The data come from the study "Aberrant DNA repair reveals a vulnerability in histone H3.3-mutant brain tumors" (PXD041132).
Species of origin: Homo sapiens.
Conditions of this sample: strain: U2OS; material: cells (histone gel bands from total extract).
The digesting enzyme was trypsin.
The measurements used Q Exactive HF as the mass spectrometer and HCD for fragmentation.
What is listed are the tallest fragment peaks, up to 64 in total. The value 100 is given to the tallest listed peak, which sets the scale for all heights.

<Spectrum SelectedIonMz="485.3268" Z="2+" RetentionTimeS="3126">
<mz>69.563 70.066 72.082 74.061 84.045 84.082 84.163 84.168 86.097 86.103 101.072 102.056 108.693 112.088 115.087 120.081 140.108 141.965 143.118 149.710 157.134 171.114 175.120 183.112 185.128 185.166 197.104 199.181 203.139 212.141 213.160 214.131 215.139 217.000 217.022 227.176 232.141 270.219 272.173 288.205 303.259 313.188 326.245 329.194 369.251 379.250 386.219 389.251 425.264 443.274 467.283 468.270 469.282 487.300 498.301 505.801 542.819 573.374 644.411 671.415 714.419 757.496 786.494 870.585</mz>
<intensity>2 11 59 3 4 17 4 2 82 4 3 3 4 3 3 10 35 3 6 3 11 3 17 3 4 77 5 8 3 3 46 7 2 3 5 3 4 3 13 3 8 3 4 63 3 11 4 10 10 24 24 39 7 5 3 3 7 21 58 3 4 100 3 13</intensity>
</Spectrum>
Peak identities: [(175.120, "y1"), (288.205, "y2"), (389.251, "y3"), (573.374, "y4"), (644.411, "y5"), (757.496, "y6"), (379.250, "y6^2"), (870.585, "y7"), (213.160, "b2"), (326.245, "b3"), (185.166, "a2"), (157.134, "internal LA-CO"), (185.128, "internal LA"), (199.181, "internal LL-CO"), (215.139, "internal TL"), (227.176, "internal LL"), (369.251, "internal LAK[Propionyl]"), (72.082, "imm. V"), (74.061, "imm. T"), (86.097, "imm. L/I"), (112.088, "imm. R-NH3")]
Hits:
#1 VLLAK[Propionyl]TLR (90%)
Modifications: propionylation on K5 | Theoretical neutral mass: 968.6383 Da | Matched intensity: 59% | Backbone bonds with an ion: 7 of 7 | Protein match: Serine/threonine-protein phosphatase 4 regulatory subunit 1 (PPP4R1, Q8TF05) | Observed mass: 968.639 Da